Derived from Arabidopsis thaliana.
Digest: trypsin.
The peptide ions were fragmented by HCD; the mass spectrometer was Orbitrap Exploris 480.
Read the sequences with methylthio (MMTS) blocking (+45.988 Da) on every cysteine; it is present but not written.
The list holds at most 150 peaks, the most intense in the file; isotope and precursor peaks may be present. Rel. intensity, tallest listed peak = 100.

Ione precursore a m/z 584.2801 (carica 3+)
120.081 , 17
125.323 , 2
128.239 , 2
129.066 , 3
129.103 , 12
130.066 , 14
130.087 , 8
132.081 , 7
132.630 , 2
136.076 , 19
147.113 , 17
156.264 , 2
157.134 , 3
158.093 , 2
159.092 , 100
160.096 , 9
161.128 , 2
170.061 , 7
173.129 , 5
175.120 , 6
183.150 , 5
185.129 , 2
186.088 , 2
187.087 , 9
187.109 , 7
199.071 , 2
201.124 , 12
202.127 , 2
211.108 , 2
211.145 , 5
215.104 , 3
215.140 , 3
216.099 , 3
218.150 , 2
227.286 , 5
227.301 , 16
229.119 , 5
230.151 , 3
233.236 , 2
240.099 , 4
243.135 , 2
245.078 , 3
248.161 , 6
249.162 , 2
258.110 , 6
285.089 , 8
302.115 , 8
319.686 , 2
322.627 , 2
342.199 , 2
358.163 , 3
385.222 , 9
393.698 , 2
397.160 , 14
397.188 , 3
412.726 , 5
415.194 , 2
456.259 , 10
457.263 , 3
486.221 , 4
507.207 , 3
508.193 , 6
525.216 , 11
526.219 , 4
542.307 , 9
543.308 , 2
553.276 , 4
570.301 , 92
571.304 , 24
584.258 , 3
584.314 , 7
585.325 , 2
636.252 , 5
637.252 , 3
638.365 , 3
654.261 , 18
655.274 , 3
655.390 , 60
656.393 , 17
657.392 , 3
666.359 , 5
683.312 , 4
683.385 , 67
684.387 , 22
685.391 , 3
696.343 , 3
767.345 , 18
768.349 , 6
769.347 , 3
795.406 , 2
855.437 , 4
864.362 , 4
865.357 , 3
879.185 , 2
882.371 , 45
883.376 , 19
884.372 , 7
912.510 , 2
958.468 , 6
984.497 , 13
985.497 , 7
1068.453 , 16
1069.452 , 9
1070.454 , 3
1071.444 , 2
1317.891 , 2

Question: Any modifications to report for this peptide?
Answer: Negative.

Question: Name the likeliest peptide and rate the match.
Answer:
* RVEANIWDLEQCTK (confidence 99%)

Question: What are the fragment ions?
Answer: 120.081 [b2-NH3 2+]; 129.103 [y1-H2O]; 130.087 [y1-NH3]; 147.113 [y1]; 158.093 [int. AN-CO]; 159.092 [Imm-W]; 160.096 [Imm-W 13C]; 186.088 [int. AN]; 201.124 [int. VE-CO]; 202.127 [int. VE-CO 13C]; 211.108 [int. VE-H2O]; 215.140 [int. LE-CO]; 229.119 [int. VE]; 230.151 [y2-H2O]; 240.099 [int. EQ-H2O]; 243.135 [int. LE]; 248.161 [y2]; 249.162 [y2 13C]; 258.110 [int. EQ]; 302.115 [int. WD]; 342.199 [b6 2+]; 358.163 [int. DLE]; 385.222 [b3]; 397.160 [y3]; 456.259 [b4]; 457.263 [b4 13C]; 486.221 [int. DLEQ]; 507.207 [y4-H2O]; 508.193 [y4-NH3]; 525.216 [y4]; 526.219 [y4 13C]; 542.307 [a5]; 543.308 [a5 13C]; 553.276 [b5-NH3]; 570.301 [b5]; 571.304 [b5 13C]; 636.252 [y5-H2O]; 637.252 [y5-H2O 13C]; 654.261 [y5]; 655.390 [a6]; 656.393 [a6 13C]; 657.392 [a6 13C2]; 666.359 [b6-NH3]; 683.385 [b6]; 684.387 [b6 13C]; 685.391 [b6 13C2]; 767.345 [y6]; 768.349 [y6 13C]; 769.347 [y6 13C2]; 864.362 [y7-H2O]; 882.371 [y7]; 883.376 [y7 13C]; 884.372 [y7 13C2]; 984.497 [b8]; 985.497 [b8 13C]; 1068.453 [y8]; 1069.452 [y8 13C]; 1070.454 [y8 13C2]

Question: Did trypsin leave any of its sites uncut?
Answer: No cut occurred after R1, so the count is 1.

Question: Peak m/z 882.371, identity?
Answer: m/z 882.371 is due to y7, that is, the last 7 residues (DLEQCTK), charge 1+.

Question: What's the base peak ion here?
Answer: Assignment for m/z 159.092: Imm-W, i.e. the immonium ion of tryptophan.